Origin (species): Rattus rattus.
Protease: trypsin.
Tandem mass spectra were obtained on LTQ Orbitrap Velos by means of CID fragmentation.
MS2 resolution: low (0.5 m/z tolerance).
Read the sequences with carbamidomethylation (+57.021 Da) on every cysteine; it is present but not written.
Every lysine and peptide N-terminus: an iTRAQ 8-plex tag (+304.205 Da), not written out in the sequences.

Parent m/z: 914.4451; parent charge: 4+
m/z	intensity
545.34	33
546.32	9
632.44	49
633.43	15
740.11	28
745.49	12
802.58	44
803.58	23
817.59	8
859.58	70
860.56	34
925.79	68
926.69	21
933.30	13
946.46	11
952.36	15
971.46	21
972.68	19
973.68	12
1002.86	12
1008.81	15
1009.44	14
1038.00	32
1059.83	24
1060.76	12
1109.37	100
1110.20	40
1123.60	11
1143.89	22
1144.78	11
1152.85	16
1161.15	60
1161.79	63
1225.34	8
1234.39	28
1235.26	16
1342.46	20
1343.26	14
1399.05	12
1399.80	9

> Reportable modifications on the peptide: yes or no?
Yes: oxidation on M9.

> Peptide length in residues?
Its length is 30 residues.

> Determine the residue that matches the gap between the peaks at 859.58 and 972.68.
The gap is 113.10, which matches leucine or isoleucine (L/I), residue mass 113.08.

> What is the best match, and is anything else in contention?
EVDPLVYNM[Oxidation]SHEDPGNVSYSEIGGLSEQIR [confident]

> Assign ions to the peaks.
b(17)++ 1109.37
y(8) 859.58
b(13)++ 925.79
y(5) 632.44
y(7) 802.58
y(8) isotope 860.56
y(4) 545.34
b(19)++ 1234.39
b(16)++ 1059.83
b(21)++ 1342.46
y(9) 972.68
b(18)++ 1152.85
y(5) isotope 633.43
y(25)+++ 933.30
b(22)++ or y(25)++ 1399.05
y(6) or b(4) 745.49
b(15)++ 1002.86
y(9) isotope 973.68
y(4) isotope 546.32
b(19)-H2O++ 1225.34
y(15)-H2O++ 817.59